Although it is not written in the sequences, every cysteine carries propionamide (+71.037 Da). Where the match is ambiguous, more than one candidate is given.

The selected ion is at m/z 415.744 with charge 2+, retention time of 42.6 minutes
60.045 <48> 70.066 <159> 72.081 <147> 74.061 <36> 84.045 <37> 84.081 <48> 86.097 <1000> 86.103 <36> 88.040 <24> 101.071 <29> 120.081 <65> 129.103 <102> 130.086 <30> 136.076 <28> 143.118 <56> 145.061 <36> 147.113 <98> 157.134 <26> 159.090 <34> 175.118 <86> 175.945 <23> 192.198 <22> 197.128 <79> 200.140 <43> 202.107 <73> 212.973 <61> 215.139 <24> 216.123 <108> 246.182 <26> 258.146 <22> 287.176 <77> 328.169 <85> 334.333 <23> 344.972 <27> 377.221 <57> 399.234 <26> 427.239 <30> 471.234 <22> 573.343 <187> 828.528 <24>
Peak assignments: 60.045 is a(1), 70.066 is Imm-P, 72.081 is Imm-V, 84.081 is Imm-K-17, 86.097 is Imm-L/I, 129.103 is y(1)-18, 130.086 is y(1)-17, 145.061 is b(2), 147.113 is y(1), 197.128 is internal PV, 246.182 is y(2), 258.146 is b(3), 287.176 is y(5)^2, 328.169 is internal PVM, 377.221 is y(3), 427.239 is internal PVMV, 573.343 is y(5)
Possible identities:
1) SGLPVMVK 98%
Mods: none
Elemental formula: C37H67N9O10S
Calculated monoisotopic mass: 829.4732 Da
Intensity explained: 71%
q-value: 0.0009
Protein match: Peroxisomal sarcosine oxidase (PIPOX, Q29RU9)
Precursor neutral mass: 829.473 Da

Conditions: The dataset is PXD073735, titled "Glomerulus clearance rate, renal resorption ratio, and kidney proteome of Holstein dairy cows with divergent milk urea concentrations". In terms of species, the sample is from Bos taurus. Sample conditions: strain: German Holstein; material: kidney cortex and medulla; medium: total mixed ration, 15% crude protein. Protease used: trypsin. Instrument used: Q Exactive HF.